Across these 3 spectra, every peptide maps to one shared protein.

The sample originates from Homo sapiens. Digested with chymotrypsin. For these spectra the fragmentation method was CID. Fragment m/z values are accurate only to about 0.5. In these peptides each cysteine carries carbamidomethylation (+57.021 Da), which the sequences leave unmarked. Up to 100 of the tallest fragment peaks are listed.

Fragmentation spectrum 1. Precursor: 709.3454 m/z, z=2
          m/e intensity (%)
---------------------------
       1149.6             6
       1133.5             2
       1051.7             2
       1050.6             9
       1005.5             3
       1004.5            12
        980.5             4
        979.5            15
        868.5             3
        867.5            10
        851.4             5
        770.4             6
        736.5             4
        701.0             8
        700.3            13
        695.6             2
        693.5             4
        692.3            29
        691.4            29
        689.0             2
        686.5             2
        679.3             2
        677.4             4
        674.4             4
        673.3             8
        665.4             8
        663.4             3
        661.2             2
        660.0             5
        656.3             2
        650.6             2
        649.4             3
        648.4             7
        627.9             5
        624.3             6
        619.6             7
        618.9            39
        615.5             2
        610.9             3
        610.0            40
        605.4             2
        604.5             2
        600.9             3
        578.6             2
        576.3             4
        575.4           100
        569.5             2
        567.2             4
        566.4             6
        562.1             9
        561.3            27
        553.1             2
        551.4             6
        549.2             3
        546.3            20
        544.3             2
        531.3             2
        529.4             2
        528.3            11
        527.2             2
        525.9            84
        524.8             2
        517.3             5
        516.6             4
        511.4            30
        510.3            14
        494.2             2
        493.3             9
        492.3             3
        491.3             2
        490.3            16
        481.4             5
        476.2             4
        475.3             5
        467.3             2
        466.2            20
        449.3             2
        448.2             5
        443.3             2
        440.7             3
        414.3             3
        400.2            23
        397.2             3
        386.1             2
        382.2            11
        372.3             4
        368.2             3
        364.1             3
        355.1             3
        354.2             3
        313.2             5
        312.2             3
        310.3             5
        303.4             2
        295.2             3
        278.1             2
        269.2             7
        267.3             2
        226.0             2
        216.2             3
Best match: VANEHRGSQAVSY
Chance of being right: 99%
Interpreted peaks:
| m/z | ion |
|---|---|
| 267.3 | b3-H2O |
| 269.2 | y2 |
| 368.2 | y3 |
| 397.2 | b4-NH3 |
| 414.3 | b4 |
| 490.3 | b9++ |
| 525.9 | b10++ |
| 551.4 | b5 |
| 575.4 | b11++ |
| 610.0 | b12-H2O++ |
| 618.9 | b12++ |
| 700.3 | p-H2O++ |
| 851.4 | b8 |
| 867.5 | y8 |
| 868.5 | y8 isotope |
| 979.5 | b9 |
| 980.5 | b9 isotope |
| 1004.5 | y9 |
| 1005.5 | y9 isotope |
| 1050.6 | b10 |
| 1051.7 | b10 isotope |
| 1133.5 | y10 |
| 1149.6 | b11 |

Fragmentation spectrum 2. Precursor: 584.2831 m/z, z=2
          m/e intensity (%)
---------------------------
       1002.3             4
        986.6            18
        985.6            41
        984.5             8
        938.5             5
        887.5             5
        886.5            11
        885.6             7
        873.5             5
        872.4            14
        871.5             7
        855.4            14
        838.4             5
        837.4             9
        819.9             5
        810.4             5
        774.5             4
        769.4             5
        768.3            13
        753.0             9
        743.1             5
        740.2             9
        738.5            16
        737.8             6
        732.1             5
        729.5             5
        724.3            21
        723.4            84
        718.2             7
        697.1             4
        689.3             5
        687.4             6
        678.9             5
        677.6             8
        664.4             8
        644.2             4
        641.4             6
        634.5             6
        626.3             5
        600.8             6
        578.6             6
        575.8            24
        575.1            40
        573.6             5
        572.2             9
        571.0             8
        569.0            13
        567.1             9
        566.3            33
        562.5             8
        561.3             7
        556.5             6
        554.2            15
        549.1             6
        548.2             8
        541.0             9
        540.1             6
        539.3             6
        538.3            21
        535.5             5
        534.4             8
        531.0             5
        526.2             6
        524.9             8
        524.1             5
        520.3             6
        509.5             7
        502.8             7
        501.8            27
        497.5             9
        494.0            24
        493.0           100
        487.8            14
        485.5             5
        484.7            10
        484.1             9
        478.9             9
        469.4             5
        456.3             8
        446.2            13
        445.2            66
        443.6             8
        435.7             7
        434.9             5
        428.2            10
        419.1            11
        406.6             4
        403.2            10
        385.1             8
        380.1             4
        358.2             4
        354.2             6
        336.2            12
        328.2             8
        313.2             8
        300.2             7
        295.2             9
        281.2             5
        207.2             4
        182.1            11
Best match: HAHVPPESFF
Chance of being right: 99%
Interpreted peaks:
| m/z | ion |
|---|---|
| 295.2 | y2-H2O |
| 313.2 | y2 |
| 328.2 | b3-H2O |
| 445.2 | b4 |
| 446.2 | b4 isotope |
| 575.1 | p-H2O++ |
| 626.3 | y5 |
| 723.4 | y6 |
| 724.3 | y6 isotope |
| 768.3 | b7 |
| 769.4 | b7 isotope |
| 837.4 | b8-H2O |
| 838.4 | b8-H2O isotope |
| 855.4 | b8 |
| 984.5 | b9-H2O |
| 1002.3 | b9 |

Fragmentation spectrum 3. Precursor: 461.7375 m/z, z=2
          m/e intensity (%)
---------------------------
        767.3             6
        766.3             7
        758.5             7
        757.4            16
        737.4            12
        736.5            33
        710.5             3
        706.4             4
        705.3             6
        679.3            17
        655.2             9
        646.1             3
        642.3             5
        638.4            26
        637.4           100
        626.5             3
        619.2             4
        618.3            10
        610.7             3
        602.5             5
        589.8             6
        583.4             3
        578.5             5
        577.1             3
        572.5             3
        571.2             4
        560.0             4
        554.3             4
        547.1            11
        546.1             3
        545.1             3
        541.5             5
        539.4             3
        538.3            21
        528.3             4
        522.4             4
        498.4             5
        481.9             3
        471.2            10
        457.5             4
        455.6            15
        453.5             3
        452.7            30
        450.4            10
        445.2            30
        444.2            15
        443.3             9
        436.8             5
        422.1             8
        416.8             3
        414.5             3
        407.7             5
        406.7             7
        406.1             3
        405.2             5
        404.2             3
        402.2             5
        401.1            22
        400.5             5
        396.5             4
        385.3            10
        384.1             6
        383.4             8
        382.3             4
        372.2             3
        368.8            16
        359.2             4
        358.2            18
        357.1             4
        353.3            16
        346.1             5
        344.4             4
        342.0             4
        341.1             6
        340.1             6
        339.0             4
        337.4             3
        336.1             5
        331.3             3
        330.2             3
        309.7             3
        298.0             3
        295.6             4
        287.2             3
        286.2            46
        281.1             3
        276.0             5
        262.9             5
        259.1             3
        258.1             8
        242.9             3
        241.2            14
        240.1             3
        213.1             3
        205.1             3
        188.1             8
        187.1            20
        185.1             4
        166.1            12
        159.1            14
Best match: DAVVRTDF
Chance of being right: 99%
Interpreted peaks:
| m/z | ion |
|---|---|
| 159.1 | a2 |
| 166.1 | y1 |
| 187.1 | b2 |
| 281.1 | y2 |
| 286.2 | b3 |
| 368.8 | y6++ |
| 385.3 | b4 |
| 452.7 | p-H2O++ |
| 538.3 | y4 |
| 539.4 | y4 isotope |
| 637.4 | y5 |
| 638.4 | y5 isotope |
| 642.3 | b6 |
| 736.5 | y6 |
| 737.4 | y6 isotope |
| 757.4 | b7 |
| 758.5 | b7 isotope |

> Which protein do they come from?
IgGFc-binding protein (FCGBP, Q9Y6R7).